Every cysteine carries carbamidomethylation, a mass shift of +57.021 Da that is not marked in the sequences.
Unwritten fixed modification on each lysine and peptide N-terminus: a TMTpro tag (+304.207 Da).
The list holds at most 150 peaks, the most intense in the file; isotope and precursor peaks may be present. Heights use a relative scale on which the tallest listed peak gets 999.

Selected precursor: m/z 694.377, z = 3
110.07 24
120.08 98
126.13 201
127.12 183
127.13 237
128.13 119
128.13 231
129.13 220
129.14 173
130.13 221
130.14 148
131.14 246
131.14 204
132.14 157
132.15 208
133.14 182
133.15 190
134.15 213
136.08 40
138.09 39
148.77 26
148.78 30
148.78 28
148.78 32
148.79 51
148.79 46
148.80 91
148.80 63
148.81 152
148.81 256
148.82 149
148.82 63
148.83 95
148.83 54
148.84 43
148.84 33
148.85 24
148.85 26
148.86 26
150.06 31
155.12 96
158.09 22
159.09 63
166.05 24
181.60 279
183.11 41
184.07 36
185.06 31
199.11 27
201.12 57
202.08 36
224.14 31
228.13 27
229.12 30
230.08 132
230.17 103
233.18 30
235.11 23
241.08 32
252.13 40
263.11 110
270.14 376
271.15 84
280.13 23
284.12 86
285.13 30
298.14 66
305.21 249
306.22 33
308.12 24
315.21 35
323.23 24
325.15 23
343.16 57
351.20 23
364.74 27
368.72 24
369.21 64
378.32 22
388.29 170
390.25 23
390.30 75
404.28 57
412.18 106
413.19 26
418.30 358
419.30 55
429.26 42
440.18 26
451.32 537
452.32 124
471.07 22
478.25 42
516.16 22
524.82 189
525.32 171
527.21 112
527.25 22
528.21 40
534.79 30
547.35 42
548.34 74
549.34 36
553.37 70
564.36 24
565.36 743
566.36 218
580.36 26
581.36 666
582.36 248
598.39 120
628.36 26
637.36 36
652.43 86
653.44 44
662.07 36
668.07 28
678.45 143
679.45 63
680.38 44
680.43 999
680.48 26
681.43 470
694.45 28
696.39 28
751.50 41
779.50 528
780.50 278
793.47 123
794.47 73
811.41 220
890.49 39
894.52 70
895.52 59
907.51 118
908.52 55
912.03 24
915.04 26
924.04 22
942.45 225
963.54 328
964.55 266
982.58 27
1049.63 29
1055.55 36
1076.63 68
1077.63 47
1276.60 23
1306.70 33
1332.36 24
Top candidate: LYVVDS[+79.9663]INDLNK
Est. probability: 99%
Elemental formula: C78[13C]14H152N17[15N]4O30P
Backbone bonds with an ion: 10 of 11
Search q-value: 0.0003
Measured neutral mass: 2080.109 Da
Identified fragments: y1 +K = 451.32, y2 +N = 565.36, y3 +L = 678.45, y4 +D = 793.47, y5 +N = 907.51, b1 +L = 418.30, b2 +Y = 581.36, b3 +V = 680.43, b4 +V = 779.50, b5 +D = 894.52, y2-18 = 547.35, y2-17 = 548.34, y5-17 = 890.49, b6-98 = 963.54, b7-98 = 1076.63, a1 = 390.30, a2 = 553.37, a3 = 652.43, a4 = 751.50, DL-28 internal = 201.12, ND-28 internal = 202.08, IN internal = 228.13, DL internal = 229.12, ND internal = 230.08, IND internal = 343.16, Imm-Y = 136.08, tag ion = 305.21, reporter = 126.13, reporter = 127.12, reporter = 127.13, reporter = 128.13, reporter = 128.13, reporter = 129.13, reporter = 129.14, reporter = 130.13, reporter = 130.14, reporter = 131.14, reporter = 131.14, reporter = 132.14, reporter = 132.15, reporter = 133.14, reporter = 133.15, reporter = 134.15, tag ion iso1 = 306.22, b1 iso1 = 419.30, y1 iso1 = 452.32, y2-17 iso1 = 549.34, y2 iso1 = 566.36, b2 iso1 = 582.36, a3 iso1 = 653.44, y3 iso1 = 679.45, b3 iso1 = 681.43, b4 iso1 = 780.50, y4 iso1 = 794.47, b5 iso1 = 895.52, y5 iso1 = 908.52, b6-98 iso1 = 964.55, b7-98 iso1 = 1077.63

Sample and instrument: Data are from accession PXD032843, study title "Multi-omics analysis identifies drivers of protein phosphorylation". Sample from Mus musculus. Cleaved with trypsin. Fragmented using HCD.